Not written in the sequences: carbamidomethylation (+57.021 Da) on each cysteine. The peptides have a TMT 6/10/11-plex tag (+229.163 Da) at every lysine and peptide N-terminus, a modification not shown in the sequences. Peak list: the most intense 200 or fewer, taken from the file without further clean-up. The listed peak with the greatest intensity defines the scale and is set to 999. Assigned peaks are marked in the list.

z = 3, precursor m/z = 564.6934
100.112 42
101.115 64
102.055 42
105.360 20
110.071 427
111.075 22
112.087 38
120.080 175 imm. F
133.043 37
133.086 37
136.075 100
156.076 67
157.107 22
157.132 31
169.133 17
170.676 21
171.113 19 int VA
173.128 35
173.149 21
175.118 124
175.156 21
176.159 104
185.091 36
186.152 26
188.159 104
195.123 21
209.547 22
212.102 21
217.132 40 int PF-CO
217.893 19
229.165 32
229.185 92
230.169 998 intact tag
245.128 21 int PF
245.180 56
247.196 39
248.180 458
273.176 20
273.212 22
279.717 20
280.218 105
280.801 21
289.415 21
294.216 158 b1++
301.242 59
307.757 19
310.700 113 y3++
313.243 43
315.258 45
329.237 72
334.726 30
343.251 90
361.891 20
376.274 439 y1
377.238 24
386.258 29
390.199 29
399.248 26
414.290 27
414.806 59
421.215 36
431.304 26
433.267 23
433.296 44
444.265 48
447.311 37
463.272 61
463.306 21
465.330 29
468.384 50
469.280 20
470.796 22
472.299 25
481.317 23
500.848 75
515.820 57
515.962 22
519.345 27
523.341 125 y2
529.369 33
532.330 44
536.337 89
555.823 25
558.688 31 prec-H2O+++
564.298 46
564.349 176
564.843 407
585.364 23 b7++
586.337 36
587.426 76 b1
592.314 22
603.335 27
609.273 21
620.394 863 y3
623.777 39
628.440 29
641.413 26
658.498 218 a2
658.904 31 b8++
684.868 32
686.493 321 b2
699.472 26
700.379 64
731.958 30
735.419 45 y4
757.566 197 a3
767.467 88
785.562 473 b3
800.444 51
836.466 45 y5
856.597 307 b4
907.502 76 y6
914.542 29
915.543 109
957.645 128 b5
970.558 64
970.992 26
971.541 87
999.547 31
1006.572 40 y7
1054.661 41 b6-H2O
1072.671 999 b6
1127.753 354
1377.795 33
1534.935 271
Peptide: KVVATDPFK
Certainty: firm, 99%
Monoisotopic mass: 1691.0590 Da; Precursor error: -0.4 ppm; Share of listed intensity explained: 50%; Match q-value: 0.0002; Taxon: Nematostella vectensis

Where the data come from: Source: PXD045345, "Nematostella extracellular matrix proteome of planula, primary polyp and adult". Sample: Nematostella vectensis. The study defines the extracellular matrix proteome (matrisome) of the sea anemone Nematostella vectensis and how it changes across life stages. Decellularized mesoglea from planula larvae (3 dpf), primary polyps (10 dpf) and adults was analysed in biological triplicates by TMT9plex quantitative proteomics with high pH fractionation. Sample details: material: decellularized mesoglea (extracellular matrix). Proteins were cut into peptides with trypsin. Data acquired on Q Exactive.